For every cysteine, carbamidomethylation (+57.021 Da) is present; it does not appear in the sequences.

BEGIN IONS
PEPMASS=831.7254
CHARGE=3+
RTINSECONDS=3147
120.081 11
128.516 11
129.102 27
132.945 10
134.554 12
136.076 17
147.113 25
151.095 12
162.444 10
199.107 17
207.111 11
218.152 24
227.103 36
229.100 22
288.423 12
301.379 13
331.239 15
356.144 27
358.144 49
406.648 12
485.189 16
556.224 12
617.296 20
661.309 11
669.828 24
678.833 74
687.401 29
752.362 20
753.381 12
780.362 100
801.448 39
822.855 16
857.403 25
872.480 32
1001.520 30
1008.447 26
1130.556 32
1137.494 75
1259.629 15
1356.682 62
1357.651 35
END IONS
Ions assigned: 147.113 y1 +K, 218.152 y2 +A, 331.239 y3 +L, 687.401 y7, 801.448 y8 +N, 872.480 y9 +A, 1001.520 y10 +E, 1130.556 y11 +E, 1259.629 y12 +E, 1356.682 y13 +P, 678.833 y13(2+), 857.403 y16(2+) +PME, 617.296 b5, 780.362 b6 +Y, 1008.447 b8 +PM, 1137.494 b9 +E, 129.102 y1-H2O, 669.828 y13-H2O(2+), 358.144 b3-NH3, 752.362 a6, 199.107 EP-CO internal, 227.103 EP internal, 229.100 PM internal, 356.144 EPE internal, 485.189 EPEE internal, 556.224 PEEEA internal, 136.076 Imm-Y
Putative peptide: KMDELYPMEPEEEANGGEILAK (confidence 99%)
Modifications: none
Theoretical neutral mass: 2492.1451 Da
Share of listed intensity explained: 82%
Cleavages seen: 13 of 21
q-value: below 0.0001
Source protein: Proenkephalin-A (Penk, P22005)
Residues: 113-134
Protein's organism: Mus musculus

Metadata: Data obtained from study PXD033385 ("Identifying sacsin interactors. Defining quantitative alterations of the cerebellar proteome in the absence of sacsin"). The study covers Homo sapiens and Mus musculus. The peptides result from digestion with trypsin. Ion dissociation was performed by HCD.